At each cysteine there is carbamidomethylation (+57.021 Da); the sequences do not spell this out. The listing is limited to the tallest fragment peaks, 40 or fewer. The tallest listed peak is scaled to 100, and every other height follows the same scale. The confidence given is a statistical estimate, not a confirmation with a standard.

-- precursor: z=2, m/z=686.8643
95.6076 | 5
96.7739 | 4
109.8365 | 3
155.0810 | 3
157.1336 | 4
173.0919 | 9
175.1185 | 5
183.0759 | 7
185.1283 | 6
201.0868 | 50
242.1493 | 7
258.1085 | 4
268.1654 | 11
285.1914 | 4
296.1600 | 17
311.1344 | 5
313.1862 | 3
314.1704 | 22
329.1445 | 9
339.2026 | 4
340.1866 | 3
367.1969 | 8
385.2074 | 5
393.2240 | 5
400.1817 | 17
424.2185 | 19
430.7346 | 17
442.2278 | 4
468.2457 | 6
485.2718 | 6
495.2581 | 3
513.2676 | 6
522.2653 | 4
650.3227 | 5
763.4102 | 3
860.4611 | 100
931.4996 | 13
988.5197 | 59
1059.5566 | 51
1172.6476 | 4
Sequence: EAIAGAPLQEAFR
Probability: 99%
Molecular formula: C61H97N17O19; Theoretical neutral mass: 1371.7147 Da; Precursor error: -0.4 ppm; Share of listed intensity explained: 90%; Cleavages seen: 10 of 12; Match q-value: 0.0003; Neutral mass: 1371.714 Da
Fragment assignments:
95.6076 | 5 = unassigned
96.7739 | 4 = unassigned
109.8365 | 3 = unassigned
155.0810 | 3 = unassigned
157.1336 | 4 = AI-CO internal
173.0919 | 9 = a(2)
175.1185 | 5 = y(1)
183.0759 | 7 = b(2)-H2O
185.1283 | 6 = AI internal
201.0868 | 50 = b(2)
242.1493 | 7 = LQ internal
258.1085 | 4 = QE internal
268.1654 | 11 = unassigned
285.1914 | 4 = unassigned
296.1600 | 17 = b(3)-H2O
311.1344 | 5 = QEA-H2O internal
313.1862 | 3 = AIAG internal
314.1704 | 22 = b(3)
329.1445 | 9 = QEA internal
339.2026 | 4 = PLQ internal
340.1866 | 3 = unassigned
367.1969 | 8 = b(4)-H2O
385.2074 | 5 = b(4)
393.2240 | 5 = y(3)
400.1817 | 17 = unassigned
424.2185 | 19 = b(5)-H2O
430.7346 | 17 = y(7)++
442.2278 | 4 = b(5)
468.2457 | 6 = PLQE internal
485.2718 | 6 = a(6)
495.2581 | 3 = b(6)-H2O
513.2676 | 6 = b(6)
522.2653 | 4 = y(4)
650.3227 | 5 = y(5)
763.4102 | 3 = y(6)
860.4611 | 100 = y(7)
931.4996 | 13 = y(8)
988.5197 | 59 = y(9)
1059.5566 | 51 = y(10)
1172.6476 | 4 = y(11)

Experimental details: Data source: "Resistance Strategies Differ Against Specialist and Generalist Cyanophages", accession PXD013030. Sample details: organism: Synechococcus; treatment: cyanophage infection. Protein digestion was performed with trypsin. Acquisition details: instrument Q Exactive, fragmentation HCD.